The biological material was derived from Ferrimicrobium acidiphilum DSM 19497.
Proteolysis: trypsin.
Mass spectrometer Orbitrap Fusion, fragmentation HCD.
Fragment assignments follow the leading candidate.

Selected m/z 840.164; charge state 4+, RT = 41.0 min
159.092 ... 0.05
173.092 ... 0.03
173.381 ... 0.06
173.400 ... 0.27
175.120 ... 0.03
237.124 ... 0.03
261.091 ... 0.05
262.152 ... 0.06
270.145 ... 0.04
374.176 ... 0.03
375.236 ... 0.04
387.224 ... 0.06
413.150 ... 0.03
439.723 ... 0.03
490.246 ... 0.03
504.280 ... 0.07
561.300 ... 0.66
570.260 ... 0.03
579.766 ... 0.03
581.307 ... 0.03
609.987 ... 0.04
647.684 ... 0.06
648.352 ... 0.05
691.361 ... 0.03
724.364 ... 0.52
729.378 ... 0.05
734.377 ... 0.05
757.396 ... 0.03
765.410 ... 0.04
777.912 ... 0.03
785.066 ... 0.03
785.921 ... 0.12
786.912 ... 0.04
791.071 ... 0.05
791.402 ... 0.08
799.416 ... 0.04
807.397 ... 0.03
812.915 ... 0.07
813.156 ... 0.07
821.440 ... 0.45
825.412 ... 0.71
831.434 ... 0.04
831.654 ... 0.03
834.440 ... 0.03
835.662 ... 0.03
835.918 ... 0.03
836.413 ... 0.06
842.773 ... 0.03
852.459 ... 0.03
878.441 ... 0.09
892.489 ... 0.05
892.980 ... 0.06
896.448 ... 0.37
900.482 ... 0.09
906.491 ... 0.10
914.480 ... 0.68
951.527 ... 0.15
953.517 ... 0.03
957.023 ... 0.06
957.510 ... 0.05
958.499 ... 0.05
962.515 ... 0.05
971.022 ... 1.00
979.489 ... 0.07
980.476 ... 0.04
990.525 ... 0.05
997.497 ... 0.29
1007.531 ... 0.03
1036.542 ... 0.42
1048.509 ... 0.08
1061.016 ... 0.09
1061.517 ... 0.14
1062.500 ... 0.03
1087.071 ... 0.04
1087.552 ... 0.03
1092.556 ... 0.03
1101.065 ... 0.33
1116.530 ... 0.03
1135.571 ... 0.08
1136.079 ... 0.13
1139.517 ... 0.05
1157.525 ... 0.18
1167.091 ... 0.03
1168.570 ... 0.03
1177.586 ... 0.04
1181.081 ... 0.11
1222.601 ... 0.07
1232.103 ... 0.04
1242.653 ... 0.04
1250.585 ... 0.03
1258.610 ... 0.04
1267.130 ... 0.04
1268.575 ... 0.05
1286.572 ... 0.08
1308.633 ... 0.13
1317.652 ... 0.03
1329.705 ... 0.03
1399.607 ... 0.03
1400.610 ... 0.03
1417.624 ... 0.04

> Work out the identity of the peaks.
y1 +R at 175.120, y2 +S at 262.152, y3 +L at 375.236, y4 +E at 504.280, y5 +G at 561.300, y6 +Y at 724.364, y7 +T at 825.412, y8 +A at 896.448, y9 +T at 997.497, y10 +C(+57.02) at 1157.525, y11 +E at 1286.572, b4 at 387.224, b8 at 852.459, b9 +V at 951.527, b12 +PGH at 1242.653, b13 +S at 1329.705, b14^2 +Q at 729.378, b15^2 +L at 785.921, b16^2 +A at 821.440, b17^2 +W at 914.480, b17^3 at 609.987, b18^2 +L at 971.022, b18^3 at 647.684, b19^2 +M at 1036.542, b19^3 at 691.361, b20^2 +E at 1101.065, b20^3 at 734.377, b21^2 +C(+57.02) at 1181.081, b23^2 +TA at 1267.130, b24^2 +T at 1317.652, y7-H2O at 807.397, y8-H2O at 878.441, y8-H2O^2 at 439.723, y9-H2O at 979.489, y9-NH3 at 980.476, y9-H2O^2 at 490.246, y10-H2O at 1139.517, y10-H2O^2 at 570.260, y12-H2O at 1399.607, b3-H2O at 270.145, b8-H2O at 834.440, b18-NH3^2 at 962.515, b20-NH3^2 at 1092.556, b22-H2O^2 at 1222.601, b23-NH3^2 at 1258.610, b24-H2O^2 at 1308.633, precursor-H2O^4 at 835.662, internal TA at 173.092, internal ME at 261.091, internal LME at 374.176, immonium W at 159.092, precursor-H2O^4+i at 835.918, y12-H2O+i at 1400.610

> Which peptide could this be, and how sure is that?
STVVIQSHVPGHSQLAWLMEC(+57.02)TATYGELSR, 0.99

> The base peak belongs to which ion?
m/z 971.022 is b18^2: the first 18 residues (STVVIQSHVPGHSQLAWL), charge 2+.

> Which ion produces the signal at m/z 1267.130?
Ion b23^2 is the peak at m/z 1267.130: the first 23 residues (STVVIQSHVPGHSQLAWLMECTA), charge 2+.

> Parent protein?
Tryptophan--tRNA ligase (trpS, A0A0D8FX80), residues 79 to 108.

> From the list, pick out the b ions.
b4, b8, b9, b12, b13, b14, b15, b16, b17, b18, b19, b20, b21, b23 and b24.